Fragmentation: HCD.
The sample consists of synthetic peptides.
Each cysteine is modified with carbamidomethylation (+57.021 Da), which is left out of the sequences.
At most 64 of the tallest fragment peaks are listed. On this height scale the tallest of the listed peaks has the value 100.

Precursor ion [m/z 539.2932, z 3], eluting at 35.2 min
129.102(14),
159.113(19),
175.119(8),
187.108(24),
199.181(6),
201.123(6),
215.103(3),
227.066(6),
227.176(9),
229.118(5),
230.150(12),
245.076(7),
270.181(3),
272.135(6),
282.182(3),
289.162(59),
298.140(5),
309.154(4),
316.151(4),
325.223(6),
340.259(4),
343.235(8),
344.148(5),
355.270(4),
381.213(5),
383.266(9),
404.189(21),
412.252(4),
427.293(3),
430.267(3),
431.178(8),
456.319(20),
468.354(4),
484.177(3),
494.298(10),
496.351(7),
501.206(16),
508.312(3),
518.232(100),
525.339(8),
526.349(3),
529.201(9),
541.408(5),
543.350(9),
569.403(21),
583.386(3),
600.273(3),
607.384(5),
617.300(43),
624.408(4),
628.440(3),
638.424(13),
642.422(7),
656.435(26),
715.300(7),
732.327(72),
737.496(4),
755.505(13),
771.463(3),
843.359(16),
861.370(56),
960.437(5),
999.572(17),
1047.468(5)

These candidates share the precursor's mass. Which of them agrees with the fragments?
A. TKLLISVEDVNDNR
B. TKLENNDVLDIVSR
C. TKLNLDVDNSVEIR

A, peptide TKLLISVEDVNDNR.

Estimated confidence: 0.98
Marked peaks: internal-SV-28 159.11, y1 175.12, internal-SV 187.11, internal-LL-28 199.18, internal-IS 201.12, internal-DV 215.10, internal-ED-18 227.07, internal-LL 227.18, internal-VE 229.12, b2 230.15, internal-ED 245.08, y2-17 272.14, y2 289.16, internal-SVE-18 298.14, y5^2 309.15, internal-SVE 316.15, b3-18 325.22, internal-LLI 340.26, b3 343.24, internal-VED 344.15, internal-KLL 355.27, y3 404.19, internal-LLIS 427.29, internal-SVED 431.18, b4 456.32, internal-KLLI 468.35, y4-17 501.21, y4 518.23, a5 541.41, b5 569.40, y5-17 600.27, y5 617.30, a6 628.44, b6-18 638.42, b6 656.44, y6-17 715.30, y6 732.33, b7-18 737.50, b7 755.51, y7-18 843.36, y7 861.37, y8 960.44, b9 999.57, y9 1047.47